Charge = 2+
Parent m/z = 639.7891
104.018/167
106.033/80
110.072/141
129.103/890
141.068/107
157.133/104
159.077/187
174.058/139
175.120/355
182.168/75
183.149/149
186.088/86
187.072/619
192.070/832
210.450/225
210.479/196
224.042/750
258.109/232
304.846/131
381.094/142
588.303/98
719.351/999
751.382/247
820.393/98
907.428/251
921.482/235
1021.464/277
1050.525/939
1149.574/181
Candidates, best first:
#1 DAANSTPQFGDR, 99%
Modified residues: none
Molecular formula: C52H79N17O21
Calculated monoisotopic mass: 1277.5636 Da
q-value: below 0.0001
Protein: Delta-aminolevulinic acid dehydratase (hemB, P30950)
Location: 206-217
Taxon: Bacillus subtilis
Measured neutral mass: 1277.564 Da
Order taken from the database: D1-A2, P7-D11
What each peak is: a2 at 159.08; y1 at 175.12; b2 at 187.07; b3 at 258.11; y6 at 719.35; y7 at 820.39; y8 at 907.43; y9 at 1021.46

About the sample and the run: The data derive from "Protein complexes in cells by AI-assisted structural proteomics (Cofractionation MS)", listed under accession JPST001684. Biological source: Bacillus subtilis subsp. subtilis str. 168. Experimental condition: strain: 168. Proteolysis was carried out with trypsin. The instrument used was Q Exactive.